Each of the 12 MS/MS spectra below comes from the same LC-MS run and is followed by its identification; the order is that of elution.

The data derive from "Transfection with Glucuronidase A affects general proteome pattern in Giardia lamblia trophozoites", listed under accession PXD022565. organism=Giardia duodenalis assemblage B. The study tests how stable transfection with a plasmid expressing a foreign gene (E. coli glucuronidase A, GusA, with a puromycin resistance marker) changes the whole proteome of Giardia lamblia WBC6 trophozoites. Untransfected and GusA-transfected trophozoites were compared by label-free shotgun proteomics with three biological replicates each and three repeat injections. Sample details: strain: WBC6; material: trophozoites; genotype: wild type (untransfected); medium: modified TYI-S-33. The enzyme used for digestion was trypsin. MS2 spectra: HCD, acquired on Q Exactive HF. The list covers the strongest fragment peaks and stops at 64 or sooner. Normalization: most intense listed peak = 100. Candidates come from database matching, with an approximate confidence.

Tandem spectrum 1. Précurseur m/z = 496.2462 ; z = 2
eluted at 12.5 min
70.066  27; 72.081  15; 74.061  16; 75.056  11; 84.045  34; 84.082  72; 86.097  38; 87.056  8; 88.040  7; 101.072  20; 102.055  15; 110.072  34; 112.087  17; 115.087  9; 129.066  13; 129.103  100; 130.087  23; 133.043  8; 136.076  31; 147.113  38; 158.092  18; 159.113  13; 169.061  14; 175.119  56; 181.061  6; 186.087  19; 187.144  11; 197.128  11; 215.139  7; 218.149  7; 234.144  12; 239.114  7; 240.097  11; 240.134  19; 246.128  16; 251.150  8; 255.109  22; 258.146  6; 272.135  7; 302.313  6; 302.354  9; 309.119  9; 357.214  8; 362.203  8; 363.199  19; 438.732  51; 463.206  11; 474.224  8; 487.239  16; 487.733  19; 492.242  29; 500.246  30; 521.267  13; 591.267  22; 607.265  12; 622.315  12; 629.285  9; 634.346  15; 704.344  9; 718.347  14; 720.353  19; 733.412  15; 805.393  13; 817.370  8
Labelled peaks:
mz,ion
175.119,y1
363.199,y3
492.242,y4
607.265,y5
720.353,y6
438.732,y7++
272.135,b2
500.246,b4
629.285,b5
817.370,b7
158.092,y1-NH3
255.109,b2-NH3
88.040,a1
487.239,p-H2O++
487.733,p-NH3++
74.061,imm(T)
84.045,imm(E-H2O)
86.097,imm(L/I)
102.055,imm(E)
112.087,imm(R-NH3)
First choice: DRLDESTR (very strong, 99%)
Modifications: none
Error: +4.8 ppm
Cleavages seen: 6 of 7

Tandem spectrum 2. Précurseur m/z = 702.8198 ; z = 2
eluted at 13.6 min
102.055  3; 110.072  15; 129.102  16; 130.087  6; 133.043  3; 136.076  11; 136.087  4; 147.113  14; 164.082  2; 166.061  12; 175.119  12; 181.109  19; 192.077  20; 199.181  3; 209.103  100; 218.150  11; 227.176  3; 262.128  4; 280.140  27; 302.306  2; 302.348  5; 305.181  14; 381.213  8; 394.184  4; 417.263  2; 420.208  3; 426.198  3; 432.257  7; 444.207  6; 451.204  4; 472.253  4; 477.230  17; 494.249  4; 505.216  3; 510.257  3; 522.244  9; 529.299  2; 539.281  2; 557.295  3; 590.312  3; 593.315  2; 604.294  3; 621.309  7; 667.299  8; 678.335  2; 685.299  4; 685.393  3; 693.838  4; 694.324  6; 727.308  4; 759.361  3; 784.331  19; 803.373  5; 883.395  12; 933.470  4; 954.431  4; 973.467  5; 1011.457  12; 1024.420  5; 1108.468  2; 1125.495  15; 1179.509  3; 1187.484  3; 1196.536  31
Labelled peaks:
mz,ion
147.113,y1
218.150,y2
381.213,y3
510.257,y4
727.308,y6
784.331,y7
883.395,y8
954.431,y9
1011.457,y10
1125.495,y11
1196.536,y12
667.299,y13++
209.103,b2
280.140,b3
394.184,b4
451.204,b5
522.244,b6
621.309,b7
678.335,b8
1024.420,b11
1187.484,b12
129.102,y1-H2O
130.087,y1-NH3
1108.468,y11-NH3
1179.509,y12-NH3
262.128,b3-H2O
505.216,b6-NH3
181.109,a2
494.249,a6
593.315,a7
102.055,imm(E)
110.072,imm(H)
133.043,imm(C(cam))
136.076,imm(Y)
First choice: AHANGAVGGC[Carbamidomethyl]EYAK (very strong, 99%)
Modifications: carbamidomethylation on C10
Error: -0.1 ppm
Cleavages seen: 12 of 13

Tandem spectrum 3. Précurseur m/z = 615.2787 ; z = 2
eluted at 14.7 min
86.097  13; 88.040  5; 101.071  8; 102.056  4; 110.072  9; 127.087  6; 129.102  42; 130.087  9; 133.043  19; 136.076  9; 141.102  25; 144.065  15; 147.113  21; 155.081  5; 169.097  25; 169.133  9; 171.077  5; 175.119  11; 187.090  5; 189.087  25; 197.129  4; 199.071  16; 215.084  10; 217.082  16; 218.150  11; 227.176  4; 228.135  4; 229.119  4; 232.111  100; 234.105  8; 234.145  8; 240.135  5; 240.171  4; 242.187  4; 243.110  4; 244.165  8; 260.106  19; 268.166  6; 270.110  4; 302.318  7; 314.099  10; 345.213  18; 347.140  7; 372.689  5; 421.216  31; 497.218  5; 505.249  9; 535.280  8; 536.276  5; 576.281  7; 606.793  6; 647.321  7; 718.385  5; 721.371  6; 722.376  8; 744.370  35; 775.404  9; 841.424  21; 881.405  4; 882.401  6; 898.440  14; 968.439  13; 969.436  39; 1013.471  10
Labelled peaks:
mz,ion
147.113,y1
345.213,y3
505.249,y4
576.281,y5
647.321,y6
744.370,y7
372.689,y7++
841.424,y8
421.216,y8++
898.440,y9
1013.471,y10
217.082,b2
129.102,y1-H2O
130.087,y1-NH3
199.071,b2-H2O
314.099,b3-H2O
88.040,a1
189.087,a2
240.135,int(PAA)
270.110,int(DGP)
497.218,int(PPAAC[Carbamidomethyl])
133.043,imm(C(cam))
First choice: DTDGPPAAC[Carbamidomethyl]PTK (very strong, 99%)
Modifications: carbamidomethylation on C9
Error: +2.8 ppm
Cleavages seen: 9 of 11
Likely co-fragmented peptide: C[Carbamidomethyl]VSC[Carbamidomethyl]SVSTEAK/2 at m/z 614.27, with y2 218.150, b2 260.106, b3 347.140, y7 721.371, y8 881.405, y9 968.439

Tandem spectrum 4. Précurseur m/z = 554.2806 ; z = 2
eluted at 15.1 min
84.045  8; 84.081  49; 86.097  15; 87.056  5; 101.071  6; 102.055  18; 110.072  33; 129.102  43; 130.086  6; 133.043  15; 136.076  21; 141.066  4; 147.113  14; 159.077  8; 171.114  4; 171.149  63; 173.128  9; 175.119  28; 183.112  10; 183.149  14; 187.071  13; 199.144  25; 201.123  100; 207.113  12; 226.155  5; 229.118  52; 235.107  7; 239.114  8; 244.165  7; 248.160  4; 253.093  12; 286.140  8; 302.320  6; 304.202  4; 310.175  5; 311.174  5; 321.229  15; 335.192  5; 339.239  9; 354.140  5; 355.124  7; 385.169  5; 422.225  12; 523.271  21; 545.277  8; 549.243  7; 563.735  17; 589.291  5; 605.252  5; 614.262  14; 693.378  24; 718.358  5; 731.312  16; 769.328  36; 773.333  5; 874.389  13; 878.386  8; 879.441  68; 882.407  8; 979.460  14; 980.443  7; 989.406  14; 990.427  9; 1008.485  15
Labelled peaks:
mz,ion
147.113,y1
248.160,y2
335.192,y3
422.225,y4
523.271,y5
693.378,y7
879.441,y9
1008.485,y10
229.118,b2
286.140,b3
129.102,y1-H2O
130.086,y1-NH3
201.123,a2
545.277,p-H2O++
84.045,imm(E-H2O)
84.081,imm(K-NH3)
86.097,imm(L/I)
102.055,imm(E)
First choice: VEGEGLTSSTK (very strong, 99%)
Modifications: none
Error: +1.0 ppm
Cleavages seen: 9 of 10
Likely co-fragmented peptide: VVAYTHDTSHNMER/3 at m/z 553.92, with y1 175.119, b2 199.144, y4 549.243, y6 773.333, y7 874.389, y8 989.406

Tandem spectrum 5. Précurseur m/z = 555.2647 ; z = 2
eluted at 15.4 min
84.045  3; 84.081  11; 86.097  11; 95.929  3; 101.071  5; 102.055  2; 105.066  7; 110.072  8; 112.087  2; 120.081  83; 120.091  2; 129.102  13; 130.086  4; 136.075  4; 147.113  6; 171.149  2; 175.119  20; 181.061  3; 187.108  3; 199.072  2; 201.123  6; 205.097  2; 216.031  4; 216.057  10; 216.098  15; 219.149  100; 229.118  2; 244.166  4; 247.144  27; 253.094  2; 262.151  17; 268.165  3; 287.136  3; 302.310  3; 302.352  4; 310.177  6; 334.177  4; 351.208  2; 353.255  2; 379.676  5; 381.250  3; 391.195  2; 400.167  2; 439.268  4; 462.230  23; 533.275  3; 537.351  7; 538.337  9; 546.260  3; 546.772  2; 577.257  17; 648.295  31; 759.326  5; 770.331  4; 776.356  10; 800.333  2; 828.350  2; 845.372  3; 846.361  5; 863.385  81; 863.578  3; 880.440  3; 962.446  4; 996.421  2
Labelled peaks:
mz,ion
175.119,y1
262.151,y2
391.195,y3
577.257,y5
776.356,y7
863.385,y8
962.446,y9
247.144,b2
334.177,b3
462.230,b4
533.275,b5
648.295,b6
759.326,y7-NH3
379.676,y7-H2O++
845.372,y8-H2O
846.361,y8-NH3
219.149,a2
546.260,p-H2O++
187.108,int(VS)
216.098,int(SQ)
287.136,int(SQA)
84.045,imm(E-H2O)
101.071,imm(Q)
102.055,imm(E)
112.087,imm(R-NH3)
120.081,imm(F)
First choice: FVSQADAESR (very strong, 99%)
Modifications: none
Error: -0.0 ppm
Cleavages seen: 9 of 9

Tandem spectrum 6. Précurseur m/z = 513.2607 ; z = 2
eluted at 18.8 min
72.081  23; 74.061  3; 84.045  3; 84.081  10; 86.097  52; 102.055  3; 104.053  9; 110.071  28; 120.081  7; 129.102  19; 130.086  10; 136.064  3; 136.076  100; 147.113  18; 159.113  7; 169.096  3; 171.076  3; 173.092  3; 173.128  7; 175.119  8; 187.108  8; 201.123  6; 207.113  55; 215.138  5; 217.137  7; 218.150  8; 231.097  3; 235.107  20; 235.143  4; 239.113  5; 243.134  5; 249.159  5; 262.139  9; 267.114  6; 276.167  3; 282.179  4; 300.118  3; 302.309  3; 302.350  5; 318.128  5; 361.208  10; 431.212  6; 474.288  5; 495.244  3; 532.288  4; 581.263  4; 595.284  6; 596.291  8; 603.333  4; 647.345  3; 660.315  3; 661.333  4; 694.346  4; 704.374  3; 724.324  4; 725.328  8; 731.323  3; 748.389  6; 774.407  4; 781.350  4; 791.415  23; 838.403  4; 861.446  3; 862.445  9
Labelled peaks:
mz,ion
147.113,y1
262.139,y2
361.208,y3
474.288,y4
603.333,y5
704.374,y6
791.415,y7
862.445,y8
235.107,b2
129.102,y1-H2O
130.086,y1-NH3
207.113,a2
215.138,int(EI-CO)
231.097,int(TE)
243.134,int(EI)
300.118,int(STE-H2O)
318.128,int(STE)
431.212,int(STEI)
72.081,imm(V)
74.061,imm(T)
84.045,imm(E-H2O)
84.081,imm(K-NH3)
86.097,imm(L/I)
102.055,imm(E)
136.076,imm(Y)
First choice: YASTEIVDK (very strong, 99%)
Modifications: none
Error: -0.8 ppm
Cleavages seen: 8 of 8

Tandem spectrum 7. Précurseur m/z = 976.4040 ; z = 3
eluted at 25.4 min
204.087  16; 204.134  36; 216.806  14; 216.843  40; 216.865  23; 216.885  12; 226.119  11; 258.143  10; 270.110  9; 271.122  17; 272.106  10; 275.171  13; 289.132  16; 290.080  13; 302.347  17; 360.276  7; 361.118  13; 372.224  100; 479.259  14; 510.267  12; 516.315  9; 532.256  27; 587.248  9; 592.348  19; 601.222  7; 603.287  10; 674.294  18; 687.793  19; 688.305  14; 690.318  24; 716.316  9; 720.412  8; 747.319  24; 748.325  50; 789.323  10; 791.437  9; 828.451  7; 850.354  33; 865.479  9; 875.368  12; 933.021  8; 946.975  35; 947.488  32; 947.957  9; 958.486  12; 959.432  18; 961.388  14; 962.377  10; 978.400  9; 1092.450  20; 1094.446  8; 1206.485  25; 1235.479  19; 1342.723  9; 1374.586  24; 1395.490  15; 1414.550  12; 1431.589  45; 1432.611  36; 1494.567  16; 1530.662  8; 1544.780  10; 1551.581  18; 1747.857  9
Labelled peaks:
mz,ion
204.134,y2
275.171,y3
372.224,y4
532.256,y5
603.287,y6
690.318,y7
850.354,y8
978.400,y9
1092.450,y10
1206.485,y11
1374.586,y13
687.793,y13++
1431.589,y14
716.316,y14++
1530.662,y15
289.132,b2
258.143,y3-NH3
961.388,y9-NH3
271.122,b2-H2O
272.106,b2-NH3
226.119,int(GPA)
290.080,int(EC[Carbamidomethyl])
361.118,int(C[Carbamidomethyl]AE)
First choice: C[Carbamidomethyl]KKC[Carbamidomethyl]NDAC[Carbamidomethyl]AEC[Carbamidomethyl]VGPANNQC[Carbamidomethyl]SAC[Carbamidomethyl]PAGK (strong, 90%)
Modifications: carbamidomethylation on C1, carbamidomethylation on C4, carbamidomethylation on C8, carbamidomethylation on C11, carbamidomethylation on C19 and carbamidomethylation on C22
Error: +6.6 ppm
Cleavages seen: 14 of 25

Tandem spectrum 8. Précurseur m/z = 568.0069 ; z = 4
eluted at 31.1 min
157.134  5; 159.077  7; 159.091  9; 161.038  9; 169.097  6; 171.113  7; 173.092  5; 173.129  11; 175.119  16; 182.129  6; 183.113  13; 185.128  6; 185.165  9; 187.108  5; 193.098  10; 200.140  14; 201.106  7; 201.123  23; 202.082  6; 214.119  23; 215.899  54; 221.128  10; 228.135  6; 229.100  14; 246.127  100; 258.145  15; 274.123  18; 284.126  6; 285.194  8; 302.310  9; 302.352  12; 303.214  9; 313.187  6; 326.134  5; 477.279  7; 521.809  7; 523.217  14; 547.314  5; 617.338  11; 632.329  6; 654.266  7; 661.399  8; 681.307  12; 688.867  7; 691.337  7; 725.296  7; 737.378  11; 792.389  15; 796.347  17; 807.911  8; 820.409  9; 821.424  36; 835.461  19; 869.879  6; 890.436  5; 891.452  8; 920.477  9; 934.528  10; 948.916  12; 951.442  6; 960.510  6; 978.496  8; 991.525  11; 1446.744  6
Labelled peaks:
mz,ion
523.217,y4
654.266,y5
725.296,y6
681.307,y11++
796.347,y13++
869.879,y14++
948.916,y16++
274.123,b2
258.145,y2-H2O
246.127,a2
First choice: C[Carbamidomethyl]IVGTFTEVRHDEAMSC[Carbamidomethyl]EK (strong, 90%)
Modifications: carbamidomethylation on C1 and carbamidomethylation on C17
Error: +0.5 ppm
Cleavages seen: 8 of 18

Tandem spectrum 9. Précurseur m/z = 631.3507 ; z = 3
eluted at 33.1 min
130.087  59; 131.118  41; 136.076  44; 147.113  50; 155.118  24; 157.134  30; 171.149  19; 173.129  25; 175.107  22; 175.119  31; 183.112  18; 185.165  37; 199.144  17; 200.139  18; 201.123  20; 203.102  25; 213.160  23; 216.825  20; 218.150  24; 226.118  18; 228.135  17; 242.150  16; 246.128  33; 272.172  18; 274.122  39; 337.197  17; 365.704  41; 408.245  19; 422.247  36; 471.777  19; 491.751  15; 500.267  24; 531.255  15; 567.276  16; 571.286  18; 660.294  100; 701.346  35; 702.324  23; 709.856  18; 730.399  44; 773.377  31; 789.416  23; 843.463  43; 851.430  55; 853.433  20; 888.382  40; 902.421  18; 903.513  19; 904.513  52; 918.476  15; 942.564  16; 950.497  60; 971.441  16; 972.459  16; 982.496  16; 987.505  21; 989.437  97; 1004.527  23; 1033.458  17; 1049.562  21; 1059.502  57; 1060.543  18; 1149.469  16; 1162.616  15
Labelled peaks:
mz,ion
147.113,y1
851.430,y7
950.497,y8
1049.562,y9
200.139,b2
337.197,b3
730.399,b7
365.704,b7++
422.247,b8++
942.564,b9
471.777,b9++
130.087,y1-NH3
183.112,b2-NH3
First choice: KAHPPAQIVVNQDFSLK (strong, 90%)
Modifications: none
Error: -0.7 ppm
Cleavages seen: 7 of 16

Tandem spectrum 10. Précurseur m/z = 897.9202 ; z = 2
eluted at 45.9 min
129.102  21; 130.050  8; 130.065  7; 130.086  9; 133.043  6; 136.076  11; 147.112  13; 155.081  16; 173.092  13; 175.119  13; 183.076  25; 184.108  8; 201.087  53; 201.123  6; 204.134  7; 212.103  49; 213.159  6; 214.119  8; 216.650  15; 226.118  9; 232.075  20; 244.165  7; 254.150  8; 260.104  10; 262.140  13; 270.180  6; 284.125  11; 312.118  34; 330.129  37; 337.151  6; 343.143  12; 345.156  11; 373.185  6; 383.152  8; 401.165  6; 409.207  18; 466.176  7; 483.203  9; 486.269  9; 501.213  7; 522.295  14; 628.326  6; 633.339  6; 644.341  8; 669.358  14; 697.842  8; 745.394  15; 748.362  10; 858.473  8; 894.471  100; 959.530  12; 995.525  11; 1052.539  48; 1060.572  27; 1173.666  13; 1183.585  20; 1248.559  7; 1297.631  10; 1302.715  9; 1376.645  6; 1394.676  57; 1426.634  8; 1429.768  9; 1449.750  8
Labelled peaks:
mz,ion
147.112,y1
262.140,y2
409.207,y3
522.295,y4
669.358,y5
894.471,y8
995.525,y9
1052.539,y10
1183.585,y11
1297.631,y12
1394.676,y13
697.842,y13++
201.087,b2
330.129,b3
401.165,b4
129.102,y1-H2O
130.086,y1-NH3
183.076,b2-H2O
312.118,b3-H2O
383.152,b4-H2O
173.092,a2
155.081,int(PG)
184.108,int(PN-CO)
212.103,int(PN)
226.118,int(PGA)
343.143,int(PNM)
373.185,int(PGAF)
486.269,int(PGAFL)
501.213,int(PNMGT)
633.339,int(PGAFLF)
First choice: EAEAPNMGTPGAFLFDK (very strong, 99%)
Modifications: none
Error: -2.0 ppm
Cleavages seen: 13 of 16

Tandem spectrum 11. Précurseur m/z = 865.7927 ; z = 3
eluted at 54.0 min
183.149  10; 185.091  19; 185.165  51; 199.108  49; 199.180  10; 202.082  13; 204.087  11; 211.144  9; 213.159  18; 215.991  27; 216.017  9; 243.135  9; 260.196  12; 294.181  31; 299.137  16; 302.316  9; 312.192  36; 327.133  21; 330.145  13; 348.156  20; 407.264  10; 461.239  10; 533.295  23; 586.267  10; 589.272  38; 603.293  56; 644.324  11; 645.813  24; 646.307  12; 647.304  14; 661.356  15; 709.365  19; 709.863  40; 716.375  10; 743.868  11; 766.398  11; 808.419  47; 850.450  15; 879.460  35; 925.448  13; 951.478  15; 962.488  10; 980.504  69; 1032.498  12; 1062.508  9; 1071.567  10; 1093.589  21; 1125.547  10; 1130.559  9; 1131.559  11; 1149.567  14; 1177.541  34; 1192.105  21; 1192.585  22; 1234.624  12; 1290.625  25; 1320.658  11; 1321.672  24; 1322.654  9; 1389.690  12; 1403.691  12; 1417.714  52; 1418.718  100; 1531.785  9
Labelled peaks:
mz,ion
260.196,y2
533.295,y5
661.356,y6
808.419,y7
879.460,y8
980.504,y9
1093.589,y10
1192.105,y22++
213.159,b2
1389.690,b13
644.324,y6-NH3
962.488,y9-H2O
850.450,b16-NH3++
185.165,a2
330.145,int(PSY-H2O)
348.156,int(PSY)
461.239,int(IPSY)
647.304,int(PSYLAD)
First choice: VIPSYLADKSEADLLTAFQSGELK (strong, 90%)
Modifications: none
Error: +3.2 ppm
Cleavages seen: 9 of 23

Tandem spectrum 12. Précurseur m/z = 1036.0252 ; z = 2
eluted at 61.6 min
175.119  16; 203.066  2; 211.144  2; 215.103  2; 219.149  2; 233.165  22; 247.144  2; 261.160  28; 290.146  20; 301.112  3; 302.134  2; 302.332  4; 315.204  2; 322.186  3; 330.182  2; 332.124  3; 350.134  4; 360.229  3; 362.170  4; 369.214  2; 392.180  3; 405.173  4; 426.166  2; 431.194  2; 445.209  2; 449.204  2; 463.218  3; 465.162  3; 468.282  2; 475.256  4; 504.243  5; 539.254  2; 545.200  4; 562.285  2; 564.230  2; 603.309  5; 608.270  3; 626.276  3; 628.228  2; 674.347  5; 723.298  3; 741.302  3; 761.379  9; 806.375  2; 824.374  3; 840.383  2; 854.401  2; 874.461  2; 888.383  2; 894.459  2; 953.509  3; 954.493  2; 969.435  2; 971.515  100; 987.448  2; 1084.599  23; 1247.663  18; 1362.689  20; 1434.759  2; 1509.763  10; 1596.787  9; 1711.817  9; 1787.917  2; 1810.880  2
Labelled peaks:
mz,ion
175.119,y1
290.146,y2
405.173,y3
504.243,y4
603.309,y5
674.347,y6
761.379,y7
874.461,y8
971.515,y9
1084.599,y10
1247.663,y11
1362.689,y12
1509.763,y13
1596.787,y14
1711.817,y15
1810.880,y16
261.160,b2
360.229,b3
475.256,b4
562.285,b5
987.448,b8
953.509,y9-H2O
954.493,y9-NH3
806.375,b7-H2O
969.435,b8-H2O
233.165,a2
203.066,int(DS)
211.144,int(LP)
215.103,int(VD)
219.149,int(FV-CO)
247.144,int(FV)
302.134,int(VDS)
332.124,int(DSF-H2O)
350.134,int(DSF)
362.170,int(FVD)
369.214,int(PISA)
392.180,int(DYL)
426.166,int(FDY)
449.204,int(FVDS)
465.162,int(DSFD)
468.282,int(PISAV)
539.254,int(FDYL)
First choice: LFVDSFDYLPISAVVDDR (very strong, 99%)
Modifications: none
Error: +2.4 ppm
Cleavages seen: 16 of 17